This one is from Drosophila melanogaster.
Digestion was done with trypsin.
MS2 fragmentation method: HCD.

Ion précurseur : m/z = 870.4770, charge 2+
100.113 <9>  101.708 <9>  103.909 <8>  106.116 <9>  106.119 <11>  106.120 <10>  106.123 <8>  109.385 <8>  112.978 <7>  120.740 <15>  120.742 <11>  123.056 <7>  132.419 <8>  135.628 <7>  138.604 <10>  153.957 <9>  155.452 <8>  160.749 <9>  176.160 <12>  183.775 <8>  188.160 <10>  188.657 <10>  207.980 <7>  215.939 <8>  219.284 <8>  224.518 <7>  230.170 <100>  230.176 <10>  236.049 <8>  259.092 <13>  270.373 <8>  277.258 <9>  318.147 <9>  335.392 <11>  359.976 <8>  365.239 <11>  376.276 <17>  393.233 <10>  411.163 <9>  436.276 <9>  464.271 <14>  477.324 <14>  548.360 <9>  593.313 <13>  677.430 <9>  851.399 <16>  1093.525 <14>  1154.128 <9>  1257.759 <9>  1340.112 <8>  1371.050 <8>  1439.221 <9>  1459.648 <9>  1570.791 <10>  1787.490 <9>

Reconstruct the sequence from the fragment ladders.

The precursor has m/z 870.4770 and charge 2+, which gives a neutral mass of 1738.939 Da.

y ladder (C-terminus first), start = water + proton (19.018):
y1 376.276: +357.258 = K(+229.16)
y2 477.324: +101.048 = T
y3 548.360: +71.036 = A
Step from the final y ion to the whole peptide (MH+): 1191.59 = a gap that this step does not resolve

From a start of one proton (1.007), the b ions read from the N-terminal end:
b1 393.233: +392.226 = Y with the terminal +229.16
b2 464.271: +71.038 = A
b3 593.313: +129.042 = E
b5 851.399: +258.086 = a mass that would fit E + E
b7 1093.525: +242.126 = a gap that may be E + L/I (this step gives no order)

Between the cleavages of b 1093.525 and y 548.360, by the precursor mass: 99.07 = V

From these steps alone: (tmt)-YAE(258.086 Da)(242.126 Da)VATK(tmt).

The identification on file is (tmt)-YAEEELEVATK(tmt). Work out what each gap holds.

Gap 258.086 -> EE (258.085)
Gap 242.126 -> LE (242.127)
Total: 1738.939 Da calculated, 1738.939 Da from the precursor.

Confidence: 0.99
Ions assigned:
| m/z | ion |
|---|---|
| 230.170 | intact tag |
| 365.239 | a1 |
| 376.276 | y1 |
| 393.233 | b1 |
| 436.276 | a2 |
| 464.271 | b2 |
| 477.324 | y2 |
| 548.360 | y3 |
| 593.313 | b3 |
| 851.399 | b5 |
| 1093.525 | b7 |